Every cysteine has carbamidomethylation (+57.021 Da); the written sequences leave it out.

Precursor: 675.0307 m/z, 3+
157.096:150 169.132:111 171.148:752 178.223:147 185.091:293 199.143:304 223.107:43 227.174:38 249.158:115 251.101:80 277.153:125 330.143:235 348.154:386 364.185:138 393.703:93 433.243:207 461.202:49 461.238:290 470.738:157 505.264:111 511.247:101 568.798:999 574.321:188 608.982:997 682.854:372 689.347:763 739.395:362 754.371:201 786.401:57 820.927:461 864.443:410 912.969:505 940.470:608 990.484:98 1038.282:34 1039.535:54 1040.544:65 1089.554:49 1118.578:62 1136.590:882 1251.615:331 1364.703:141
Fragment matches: 511.247 y4 | 754.371 y6 +DK | 940.470 y8 +SV | 470.738 y8(2+) | 1039.535 y9 +V | 1136.590 y10 +P | 568.798 y10(2+) | 1251.615 y11 +D | 1364.703 y12 +L | 682.854 y12(2+) | 739.395 y13(2+) +L | 820.927 y14(2+) +Y | 864.443 y15(2+) +S | 912.969 y16(2+) +P | 608.982 y16(3+) | 199.143 b2 +VV | 1118.578 y10-18 | 171.148 a2 | 157.096 int(PS-28) | 185.091 int(PS) | 223.107 int(SY-28) | 227.174 int(LL) | 249.158 int(YL-28) | 251.101 int(SY) | 277.153 int(YL) | 330.143 int(PSY-18) | 348.154 int(PSY) | 364.185 int(SYL) | 461.238 int(PSYL) | 505.264 int(YLLD) | 574.321 int(PSYLL) | 689.347 int(PSYLLD) | 1040.544 y9 13C
Rank 1: VVPSYLLDPVSVDKSNYK (prob. 99%)
Molecular formula: C93H147N21O29 | Monoisotopic mass: 2022.0674 Da | Precursor mass error: +1.4 ppm | Explained intensity: 93% | Bonds covered: 11 of 17 | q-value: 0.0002 | Measured neutral mass: 2022.070 Da | Residues the ladder does not order: S11-V12, D13-K14, S15-K18

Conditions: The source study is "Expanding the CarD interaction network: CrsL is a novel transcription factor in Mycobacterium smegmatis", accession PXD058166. Organism: Mycolicibacterium smegmatis. Sample details: material: cells; genotype: wild type (untagged); time: stationary phase (24 h); medium: Middlebrook 7H9 with 0.2% glycerol and 0.05% Tween 80; extract: anti-FLAG immunoprecipitation eluate. Digested with trypsin. Spectra were acquired by HCD fragmentation; the instrument was Orbitrap Fusion Lumos.